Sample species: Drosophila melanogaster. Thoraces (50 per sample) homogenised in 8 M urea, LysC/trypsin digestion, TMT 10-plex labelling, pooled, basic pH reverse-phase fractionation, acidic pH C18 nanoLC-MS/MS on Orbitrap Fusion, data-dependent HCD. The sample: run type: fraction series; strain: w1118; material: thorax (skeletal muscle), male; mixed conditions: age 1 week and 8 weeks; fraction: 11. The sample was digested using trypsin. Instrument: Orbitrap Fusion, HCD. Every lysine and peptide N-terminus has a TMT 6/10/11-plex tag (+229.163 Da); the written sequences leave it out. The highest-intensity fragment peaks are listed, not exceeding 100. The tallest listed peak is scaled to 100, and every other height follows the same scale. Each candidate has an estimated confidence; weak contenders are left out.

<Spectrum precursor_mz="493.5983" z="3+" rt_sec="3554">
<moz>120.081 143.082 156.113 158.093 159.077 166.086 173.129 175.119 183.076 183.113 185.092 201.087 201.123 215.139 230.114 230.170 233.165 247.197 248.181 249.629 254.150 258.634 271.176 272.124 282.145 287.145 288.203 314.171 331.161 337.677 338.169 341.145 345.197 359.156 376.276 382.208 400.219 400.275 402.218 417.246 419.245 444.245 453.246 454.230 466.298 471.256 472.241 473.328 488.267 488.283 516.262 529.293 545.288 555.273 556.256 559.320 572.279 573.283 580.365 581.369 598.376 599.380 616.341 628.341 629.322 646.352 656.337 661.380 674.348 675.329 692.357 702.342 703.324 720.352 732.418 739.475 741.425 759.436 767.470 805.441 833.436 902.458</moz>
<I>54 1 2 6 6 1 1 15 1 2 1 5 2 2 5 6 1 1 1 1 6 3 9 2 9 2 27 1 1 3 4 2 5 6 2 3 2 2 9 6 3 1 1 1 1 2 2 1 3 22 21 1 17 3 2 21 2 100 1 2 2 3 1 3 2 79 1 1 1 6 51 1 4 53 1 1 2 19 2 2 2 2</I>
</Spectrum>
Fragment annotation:
ion	m/z
y1 +R	175.119
y2 +L	288.203
y3 +E	417.246
y4 +A	488.283
y5 +A	559.320
y6 +S	646.352
y7 +I	759.436
b1 +D	345.197
b2 +G	402.218
b3 +N	516.262
b4 +G	573.283
b5 +F	720.352
b6 +I	833.436
y1-NH3	158.093
y2-NH3	271.176
y3-NH3	400.219
y4-NH3	471.256
y6-H2O	628.341
y6-NH3	629.322
y7-H2O	741.425
b4-H2O	555.273
b4-NH3	556.256
b5-H2O	702.342
b5-NH3	703.324
b7-H2O	902.458
a3	488.267
a4	545.288
a5	692.357
a6	805.441
int AA	143.082
int SA	159.077
int IS-CO	173.129
int AE-H2O	183.076
int IS-H2O	183.113
int AE	201.087
int IS	201.123
int SAA	230.114
int AAE	272.124
int AEL	314.171
int SAAE	359.156
imm. F	120.081
intact tag	230.170
Rank 1: DGNGFISAAELR 99%
Chemical formula: C61[13C]4H104N17[15N]O21
Calculated monoisotopic mass: 1477.7728 Da
Error: +0.2 ppm
Explained intensity: 88%
Bond coverage: 11 of 11